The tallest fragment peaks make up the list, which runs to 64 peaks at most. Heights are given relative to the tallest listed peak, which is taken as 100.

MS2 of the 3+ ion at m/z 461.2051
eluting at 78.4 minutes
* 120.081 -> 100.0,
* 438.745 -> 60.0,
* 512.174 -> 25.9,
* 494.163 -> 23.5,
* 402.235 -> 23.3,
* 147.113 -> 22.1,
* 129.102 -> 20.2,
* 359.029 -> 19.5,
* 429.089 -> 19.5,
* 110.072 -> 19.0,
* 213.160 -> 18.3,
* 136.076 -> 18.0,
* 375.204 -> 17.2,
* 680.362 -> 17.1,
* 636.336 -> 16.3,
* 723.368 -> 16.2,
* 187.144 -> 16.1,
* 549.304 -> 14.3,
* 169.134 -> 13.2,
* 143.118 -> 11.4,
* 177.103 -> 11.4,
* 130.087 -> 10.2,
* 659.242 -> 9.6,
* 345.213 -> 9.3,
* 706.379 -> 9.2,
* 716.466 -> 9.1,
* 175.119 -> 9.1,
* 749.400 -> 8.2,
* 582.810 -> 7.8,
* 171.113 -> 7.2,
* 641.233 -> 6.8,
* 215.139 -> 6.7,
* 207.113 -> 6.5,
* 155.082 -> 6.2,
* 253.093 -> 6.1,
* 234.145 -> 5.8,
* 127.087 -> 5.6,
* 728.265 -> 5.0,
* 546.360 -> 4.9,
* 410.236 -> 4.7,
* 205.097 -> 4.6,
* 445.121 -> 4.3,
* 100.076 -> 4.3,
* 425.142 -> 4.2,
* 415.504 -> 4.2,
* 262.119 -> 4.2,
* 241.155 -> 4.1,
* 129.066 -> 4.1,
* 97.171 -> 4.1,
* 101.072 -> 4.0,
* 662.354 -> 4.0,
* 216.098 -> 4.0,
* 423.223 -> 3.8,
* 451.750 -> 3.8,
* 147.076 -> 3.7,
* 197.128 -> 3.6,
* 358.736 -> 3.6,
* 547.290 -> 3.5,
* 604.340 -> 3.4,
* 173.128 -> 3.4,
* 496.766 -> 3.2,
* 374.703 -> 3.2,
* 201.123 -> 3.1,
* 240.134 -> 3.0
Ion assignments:
y1: 147.113
y3: 345.213
y4: 402.235
y5: 549.304
y6: 636.336
y7: 723.368
b2: 253.093
b4: 425.142
b5: 512.174
b6: 659.242
y1-H2O: 129.102
y1-NH3: 130.087
b5-H2O: 494.163
b6-H2O: 641.233
b7-H2O: 728.265
internal-GP-CO: 127.087
internal-GP: 155.082
internal-FG-CO: 177.103
internal-FG: 205.097
imm. H: 110.072
imm. F: 120.081
Call: HDDGSFSSFGPTK
Estimated confidence: 0.99
Modified residues: none | Elemental formula: C60H84N16O22 | Monoisotopic mass: 1380.5946 Da | Intensity explained: 49% | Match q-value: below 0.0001 | Neutral mass: 1380.593 Da | Residues the ladder does not order: H1-D2, D3-G4, P11-T12

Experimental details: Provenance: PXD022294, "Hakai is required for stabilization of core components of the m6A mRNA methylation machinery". Source species: Drosophila melanogaster. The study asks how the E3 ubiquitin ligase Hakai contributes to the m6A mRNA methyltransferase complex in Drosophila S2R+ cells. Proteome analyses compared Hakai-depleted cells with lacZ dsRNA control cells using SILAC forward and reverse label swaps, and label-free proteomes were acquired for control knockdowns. Recorded for this sample: strain: S2R+; material: cells; genotype: control knockdown (lacZ dsRNA). For digestion, trypsin was used. These are HCD spectra acquired on Q Exactive Plus.